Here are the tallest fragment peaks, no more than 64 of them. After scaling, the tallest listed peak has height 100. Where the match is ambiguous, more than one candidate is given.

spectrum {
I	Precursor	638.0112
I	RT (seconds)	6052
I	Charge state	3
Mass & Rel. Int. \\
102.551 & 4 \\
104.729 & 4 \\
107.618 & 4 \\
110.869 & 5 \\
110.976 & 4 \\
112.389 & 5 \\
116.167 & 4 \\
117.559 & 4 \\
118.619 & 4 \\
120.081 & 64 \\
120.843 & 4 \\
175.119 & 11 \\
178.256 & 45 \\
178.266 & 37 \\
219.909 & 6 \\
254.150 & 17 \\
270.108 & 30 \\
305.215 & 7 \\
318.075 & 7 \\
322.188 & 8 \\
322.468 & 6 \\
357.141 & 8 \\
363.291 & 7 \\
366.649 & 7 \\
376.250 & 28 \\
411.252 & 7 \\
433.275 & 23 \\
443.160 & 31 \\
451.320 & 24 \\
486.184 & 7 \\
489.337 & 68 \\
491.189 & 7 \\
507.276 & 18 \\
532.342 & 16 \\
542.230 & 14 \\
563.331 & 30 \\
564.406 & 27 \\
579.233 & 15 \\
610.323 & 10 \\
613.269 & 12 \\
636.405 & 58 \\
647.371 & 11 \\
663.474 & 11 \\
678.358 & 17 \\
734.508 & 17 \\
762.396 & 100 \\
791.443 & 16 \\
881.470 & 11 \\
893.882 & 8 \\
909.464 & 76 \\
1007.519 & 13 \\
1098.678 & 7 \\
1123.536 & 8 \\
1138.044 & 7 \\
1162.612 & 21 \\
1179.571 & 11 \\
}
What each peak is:
175.119: y(1) +R
322.188: y(2) +F
563.331: y(4) +QL
678.358: y(5) +D
791.443: y(6) +I
1007.519: y(8) +SE
1179.571: y(10) +GD
376.250: b(1) +[TMTpro]-A
489.337: b(2) +L
636.405: b(3) +F
270.108: int PGD
357.141: int PGDS
486.184: int PGDSE
120.081: immonium F
305.215: tag ion
Best match: [TMTpro]-ALFPGDSEIDQLFR
Confidence: 99%
Alternative assignments: -
Mods: a TMTpro tag on the N-terminus
Molecular formula: C81[13C]7H135N19[15N]2O26
Matched intensity: 36%
Bonds covered: 10 of 13
Order not shown by the fragments: G5-D6, S7-E8, Q11-L12

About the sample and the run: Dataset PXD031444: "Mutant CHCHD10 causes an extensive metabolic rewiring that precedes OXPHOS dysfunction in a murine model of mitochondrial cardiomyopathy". Sampled organism(s): Mus musculus. The sample: material: heart. Protease used: trypsin. Instrument = Orbitrap Fusion Lumos; fragmentation = HCD.